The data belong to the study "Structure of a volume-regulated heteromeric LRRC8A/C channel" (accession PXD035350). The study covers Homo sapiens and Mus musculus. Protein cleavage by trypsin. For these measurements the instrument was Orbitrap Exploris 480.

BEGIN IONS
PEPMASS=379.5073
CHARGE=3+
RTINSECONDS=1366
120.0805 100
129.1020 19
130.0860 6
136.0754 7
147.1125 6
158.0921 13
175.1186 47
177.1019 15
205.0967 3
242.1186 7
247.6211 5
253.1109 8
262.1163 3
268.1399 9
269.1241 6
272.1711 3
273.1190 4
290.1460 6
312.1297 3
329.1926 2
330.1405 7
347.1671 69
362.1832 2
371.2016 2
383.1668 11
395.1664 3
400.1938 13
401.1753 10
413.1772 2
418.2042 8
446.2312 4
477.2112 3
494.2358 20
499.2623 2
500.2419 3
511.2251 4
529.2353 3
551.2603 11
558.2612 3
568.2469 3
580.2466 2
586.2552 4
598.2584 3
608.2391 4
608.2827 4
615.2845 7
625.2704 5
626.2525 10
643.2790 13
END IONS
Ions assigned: 175.1186 is y1 +R, 290.1460 is y2 +D, 347.1671 is y3 +G, 494.2358 is y4 +F, 247.6211 is y4 2+, 551.2603 is y5 +G, 608.2827 is y6 +G, 401.1753 is b3 +ERD, 529.2353 is b4 +Q, 586.2552 is b5 +G, 643.2790 is b6 +G, 158.0921 is y1-NH3, 273.1190 is y2-NH3, 330.1405 is y3-NH3, 477.2112 is y4-NH3, 268.1399 is b2-H2O, 269.1241 is b2-NH3, 383.1668 is b3-H2O, 511.2251 is b4-H2O, 568.2469 is b5-H2O, 625.2704 is b6-H2O, 626.2525 is b6-NH3, 558.2612 is a5, 615.2845 is a6, 177.1019 is internal GF-CO, 205.0967 is internal GF, 262.1163 is internal GGF, 400.1938 is internal RDQ, 120.0805 is Imm-F
Suggested sequence: ERDQGGFGDR [99%]
Mods: none | Molecular formula: C45H69N17O18 | Precursor error: -0.5 ppm | Bond coverage: 7 of 9